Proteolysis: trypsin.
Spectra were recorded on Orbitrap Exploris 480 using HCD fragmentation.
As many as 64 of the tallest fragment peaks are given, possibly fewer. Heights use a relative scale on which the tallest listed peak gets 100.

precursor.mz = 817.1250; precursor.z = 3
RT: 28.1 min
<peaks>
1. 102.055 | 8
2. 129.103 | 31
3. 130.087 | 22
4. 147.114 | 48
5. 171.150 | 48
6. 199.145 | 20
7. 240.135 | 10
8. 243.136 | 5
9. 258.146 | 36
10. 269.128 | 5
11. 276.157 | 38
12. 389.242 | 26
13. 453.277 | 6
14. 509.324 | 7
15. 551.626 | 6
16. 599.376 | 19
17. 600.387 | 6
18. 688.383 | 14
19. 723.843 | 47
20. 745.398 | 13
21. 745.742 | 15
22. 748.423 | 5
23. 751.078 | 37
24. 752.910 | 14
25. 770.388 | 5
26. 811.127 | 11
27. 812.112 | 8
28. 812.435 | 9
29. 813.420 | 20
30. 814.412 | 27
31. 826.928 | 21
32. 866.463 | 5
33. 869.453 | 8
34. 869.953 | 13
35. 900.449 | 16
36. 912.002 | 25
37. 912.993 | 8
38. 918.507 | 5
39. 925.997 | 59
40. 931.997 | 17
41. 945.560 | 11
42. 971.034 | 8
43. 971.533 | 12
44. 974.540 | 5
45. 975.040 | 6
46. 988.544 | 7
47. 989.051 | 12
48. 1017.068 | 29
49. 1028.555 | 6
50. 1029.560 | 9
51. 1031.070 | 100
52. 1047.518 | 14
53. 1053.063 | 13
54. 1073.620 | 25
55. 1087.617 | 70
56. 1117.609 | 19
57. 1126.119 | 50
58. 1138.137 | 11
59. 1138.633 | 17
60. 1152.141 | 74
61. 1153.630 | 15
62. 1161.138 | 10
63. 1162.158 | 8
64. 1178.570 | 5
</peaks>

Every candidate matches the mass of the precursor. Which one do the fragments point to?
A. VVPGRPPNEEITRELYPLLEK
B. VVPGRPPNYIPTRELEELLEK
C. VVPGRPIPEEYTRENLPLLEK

C: VVPGRPIPEEYTRENLPLLEK.

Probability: 99%
Interpreted peaks: imm(E) at 102.055, y1-18 at 129.103, y1-17 at 130.087, y1 at 147.114, a2 at 171.150, b2 at 199.145, internal-LE at 243.136, y2-18 at 258.146, y2 at 276.157, y3 at 389.242, internal-PLLE at 453.277, b5 at 509.324, y5 at 599.376, y11(2+) at 688.383, y19(3+) at 751.078, y12(2+) at 752.910, parent-18(3+) at 811.127, b14(2+) at 812.435, b15(2+) at 869.453, b15(2+) 13C at 869.953, b16(2+) at 925.997, b9 at 945.560, y16(2+) at 971.034, y16(2+) 13C at 971.533, b17(2+) at 974.540, b17(2+) 13C at 975.040, b18(2+) at 1031.070, b19(2+) at 1087.617, y19-17(2+) at 1117.609, y19(2+) at 1126.119, b20(2+) at 1152.141